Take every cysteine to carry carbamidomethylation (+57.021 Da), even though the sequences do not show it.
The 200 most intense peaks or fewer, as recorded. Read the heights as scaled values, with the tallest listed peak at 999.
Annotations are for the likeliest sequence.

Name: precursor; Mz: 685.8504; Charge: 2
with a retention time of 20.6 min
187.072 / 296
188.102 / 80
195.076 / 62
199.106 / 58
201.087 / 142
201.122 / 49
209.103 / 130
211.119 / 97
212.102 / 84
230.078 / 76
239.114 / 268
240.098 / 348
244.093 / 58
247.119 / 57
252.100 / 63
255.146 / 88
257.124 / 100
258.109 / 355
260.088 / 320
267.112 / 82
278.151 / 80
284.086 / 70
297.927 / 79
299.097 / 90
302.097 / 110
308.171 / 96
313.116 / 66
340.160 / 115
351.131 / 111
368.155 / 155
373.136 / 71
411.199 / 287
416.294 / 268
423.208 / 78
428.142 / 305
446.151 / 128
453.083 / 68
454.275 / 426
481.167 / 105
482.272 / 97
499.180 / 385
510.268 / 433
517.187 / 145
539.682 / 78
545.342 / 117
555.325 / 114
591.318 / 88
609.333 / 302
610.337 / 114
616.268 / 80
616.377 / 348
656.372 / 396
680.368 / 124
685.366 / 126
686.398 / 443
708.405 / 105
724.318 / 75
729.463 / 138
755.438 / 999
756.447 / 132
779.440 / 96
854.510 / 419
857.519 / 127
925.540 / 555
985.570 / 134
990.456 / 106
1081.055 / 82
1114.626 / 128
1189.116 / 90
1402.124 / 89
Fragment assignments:
y4	454.275
y5	555.325
y6	656.372
y7	755.438
y8	854.510
y9	925.540
b3	260.088
b5	446.151
b6	517.187
b4-H2O	299.097
b5-H2O	428.142
b6-H2O	499.180
GN(+0.98)G internal	230.078
GEA-H2O internal	240.098
GEA internal	258.109
N(+0.98)GE-H2O internal	284.086
N(+0.98)GE internal	302.097
HAV internal	308.171
TTH internal	340.160
N(+0.98)GEA internal	373.136
TTHA internal	411.199
y7 M+1	756.447
Suggested sequence: SGN(+0.98)GEAVVTTHAVK
P(correct): 95%
Other candidates: none found
Elemental formula: C57H95N17O22 | Monoisotopic mass: 1369.6838 Da | Intensity explained: 49% | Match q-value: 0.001 | Protein: Flagellar attachment zone protein 1 conserved domain-containing protein (LMXM_22_1320, E9AVW4) | Species: Leishmania mexicana | Precursor neutral mass: 1369.686 Da | Order not fixed by the main ion series: S1-N3, G4-E5, H11-K14

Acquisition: The sample analysed here came from Leishmania mexicana MHOM/GT/2001/U1103. Sample details: strain: MHOM/GT/2001/U1103 Cas9 T7; material: flagellar skeletons (axonemes) of promastigotes; genotype: parental (Cas9 T7); extract: detergent- and salt-insoluble flagellar skeleton fraction. Protein digestion was performed with trypsin. The mass spectrometer used was Q Exactive, with HCD as the fragmentation method.